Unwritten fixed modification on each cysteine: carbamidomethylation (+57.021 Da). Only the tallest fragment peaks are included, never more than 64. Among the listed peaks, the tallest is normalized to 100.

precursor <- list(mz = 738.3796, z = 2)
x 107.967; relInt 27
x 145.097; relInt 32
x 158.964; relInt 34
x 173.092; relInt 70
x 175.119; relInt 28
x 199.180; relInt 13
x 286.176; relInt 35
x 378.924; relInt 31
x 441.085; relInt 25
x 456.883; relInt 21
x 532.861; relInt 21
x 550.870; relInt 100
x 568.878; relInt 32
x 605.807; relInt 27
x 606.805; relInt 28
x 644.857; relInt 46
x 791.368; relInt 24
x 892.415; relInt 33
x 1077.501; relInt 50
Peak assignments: y1 +R at 175.12, y7 at 791.37, y8 +T at 892.42, y10 +NA at 1077.50, b2 +TA at 173.09, b3 +L at 286.18, a2 at 145.10
Possible peptides:
1. TALINATGEEVAMR (confidence 90%)
Elemental formula: C61H106N18O22S
Theoretical neutral mass: 1474.7450 Da
Share of listed intensity explained: 40%
Bond coverage: 6 of 13
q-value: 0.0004
Observed mass: 1474.745 Da

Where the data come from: Species of origin: Rattus norvegicus. Sample conditions: method: nanoLC-MS/MS, data-dependent acquisition, label-free. The proteins were cleaved with trypsin.